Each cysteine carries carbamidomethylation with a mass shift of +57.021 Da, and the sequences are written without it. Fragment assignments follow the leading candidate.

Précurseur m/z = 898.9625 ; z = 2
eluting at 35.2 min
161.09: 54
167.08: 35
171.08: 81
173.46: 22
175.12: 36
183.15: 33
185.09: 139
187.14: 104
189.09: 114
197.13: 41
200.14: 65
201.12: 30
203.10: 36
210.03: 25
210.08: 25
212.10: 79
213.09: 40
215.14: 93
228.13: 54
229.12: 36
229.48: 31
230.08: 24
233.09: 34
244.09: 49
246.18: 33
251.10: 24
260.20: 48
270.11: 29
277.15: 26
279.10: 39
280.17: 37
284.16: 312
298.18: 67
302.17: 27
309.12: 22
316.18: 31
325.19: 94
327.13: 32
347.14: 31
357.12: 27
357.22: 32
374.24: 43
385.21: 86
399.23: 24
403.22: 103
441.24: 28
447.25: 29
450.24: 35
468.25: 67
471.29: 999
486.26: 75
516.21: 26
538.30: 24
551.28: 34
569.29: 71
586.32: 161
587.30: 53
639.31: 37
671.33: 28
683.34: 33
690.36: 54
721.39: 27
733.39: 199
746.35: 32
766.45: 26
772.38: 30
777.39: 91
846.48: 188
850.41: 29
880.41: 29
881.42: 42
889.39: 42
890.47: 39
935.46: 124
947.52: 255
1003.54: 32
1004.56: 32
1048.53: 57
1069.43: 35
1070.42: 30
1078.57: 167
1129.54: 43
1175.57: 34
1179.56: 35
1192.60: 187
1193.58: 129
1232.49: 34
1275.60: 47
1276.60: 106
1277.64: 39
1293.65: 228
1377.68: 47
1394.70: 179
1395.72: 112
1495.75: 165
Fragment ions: y2 260.20; y3 374.24; y4 471.29; y5 586.32; y6 733.39; y7 846.48; y8 947.52; y9 1078.57; y10 1192.60; y11 1293.65; y12 1394.70; y13 1495.75; b2 189.09; b3 302.17; b4 403.22; y3-NH3 357.22; y5-NH3 569.29; y10-NH3 1175.57; y12-NH3 1377.68; b2-H2O 171.08; b3-H2O 284.16; b4-H2O 385.21; b5-H2O 486.26; b6-H2O 587.30; b11-H2O 1193.58; a2 161.09; internal DP-CO 185.09; internal TL-CO 187.14; internal TL-H2O 197.13; internal NL-CO 200.14; internal TT 203.10; internal PN 212.10; internal DP 213.09; internal TL 215.14; internal NL 228.13; internal MT 233.09; internal PNL 325.19; internal DPN 327.13; internal TNM 347.14
What it could be:
- STLTTTNMTLFDPNLK, 0.99
Modifications: none | Calculated monoisotopic mass: 1795.9026 Da | Intensity explained: 69% | Bonds covered: 13 of 15 | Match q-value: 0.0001 | Stretches of unproven order: S1-T2, L15-K16

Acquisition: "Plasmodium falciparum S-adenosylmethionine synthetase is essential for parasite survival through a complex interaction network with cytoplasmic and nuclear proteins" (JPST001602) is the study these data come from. Experimental condition: organism: Plasmodium falciparum; strain: NF54; extract: streptavidin pull-down of biotinylated proteins; method: nanoLC-MS/MS Orbitrap Exploris 480 DDA positive mode. Protein digestion was performed with trypsin. Fragmented using HCD.